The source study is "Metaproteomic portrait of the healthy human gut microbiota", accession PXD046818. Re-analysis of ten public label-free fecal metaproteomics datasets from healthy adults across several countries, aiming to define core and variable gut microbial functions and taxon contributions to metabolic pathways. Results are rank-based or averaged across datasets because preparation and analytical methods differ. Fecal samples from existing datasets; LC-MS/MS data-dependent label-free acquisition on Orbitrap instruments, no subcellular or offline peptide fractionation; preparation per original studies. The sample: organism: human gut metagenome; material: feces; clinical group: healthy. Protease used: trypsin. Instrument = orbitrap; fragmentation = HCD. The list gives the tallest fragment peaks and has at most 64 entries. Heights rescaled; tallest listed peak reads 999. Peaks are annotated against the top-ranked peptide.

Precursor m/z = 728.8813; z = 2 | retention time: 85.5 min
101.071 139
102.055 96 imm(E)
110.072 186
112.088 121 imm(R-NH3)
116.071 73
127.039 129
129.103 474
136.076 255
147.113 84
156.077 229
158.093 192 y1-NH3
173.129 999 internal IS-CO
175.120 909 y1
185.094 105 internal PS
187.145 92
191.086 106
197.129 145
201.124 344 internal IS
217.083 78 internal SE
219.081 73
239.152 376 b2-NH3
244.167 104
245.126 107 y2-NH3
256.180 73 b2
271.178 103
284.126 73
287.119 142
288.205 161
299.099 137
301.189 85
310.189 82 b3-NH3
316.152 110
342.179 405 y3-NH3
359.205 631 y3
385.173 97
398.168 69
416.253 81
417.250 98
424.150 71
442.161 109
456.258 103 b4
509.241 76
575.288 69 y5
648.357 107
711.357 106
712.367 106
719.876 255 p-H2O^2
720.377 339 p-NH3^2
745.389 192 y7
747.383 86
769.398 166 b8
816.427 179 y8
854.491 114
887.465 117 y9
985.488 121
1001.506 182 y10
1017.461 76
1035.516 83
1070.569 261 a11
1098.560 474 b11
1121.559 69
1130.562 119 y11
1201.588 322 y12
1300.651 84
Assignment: VRAENAAGISEPSR
P(correct): 0.99
Elemental formula: C59H101N21O22
Explained intensity: 62%
Neutral mass: 1455.748 Da
Stretches of unproven order: V1-R2, S10-E11, P12-S13